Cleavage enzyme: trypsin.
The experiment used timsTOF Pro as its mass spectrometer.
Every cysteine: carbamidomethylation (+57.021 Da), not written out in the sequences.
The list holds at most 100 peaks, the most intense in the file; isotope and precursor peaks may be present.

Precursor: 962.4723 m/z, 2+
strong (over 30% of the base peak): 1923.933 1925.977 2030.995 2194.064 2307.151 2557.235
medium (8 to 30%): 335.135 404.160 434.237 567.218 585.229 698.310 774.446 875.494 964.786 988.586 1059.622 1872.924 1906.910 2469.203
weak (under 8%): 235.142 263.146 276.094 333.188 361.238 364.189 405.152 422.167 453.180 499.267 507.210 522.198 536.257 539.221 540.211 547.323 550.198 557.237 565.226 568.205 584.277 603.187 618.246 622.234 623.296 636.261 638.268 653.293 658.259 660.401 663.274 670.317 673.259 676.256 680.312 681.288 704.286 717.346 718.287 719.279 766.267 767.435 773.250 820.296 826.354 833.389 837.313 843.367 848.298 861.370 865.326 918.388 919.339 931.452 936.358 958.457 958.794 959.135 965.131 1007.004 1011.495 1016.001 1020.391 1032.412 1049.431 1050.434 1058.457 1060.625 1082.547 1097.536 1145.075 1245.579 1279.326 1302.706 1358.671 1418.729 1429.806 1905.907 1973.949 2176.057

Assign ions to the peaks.
mz,ion
235.142,a2
333.188,y3
364.189,a3
434.237,y4
507.210,b4
547.323,y5
622.234,b5
660.401,y6
774.446,y7
848.298,b7-NH3
865.326,b7
875.494,y8
919.339,b8-NH3
936.358,b8
988.586,y9
1032.412,b9-NH3
1049.431,b9
1050.434,b9 M+1
1059.622,y10
1060.625,y10 M+1
1302.706,y12
1923.933,prec

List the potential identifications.
VYEDDNEAITNLITSAR
Probability correct: 0.99
Not ruled out: none found

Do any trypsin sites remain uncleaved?
No missed cleavages.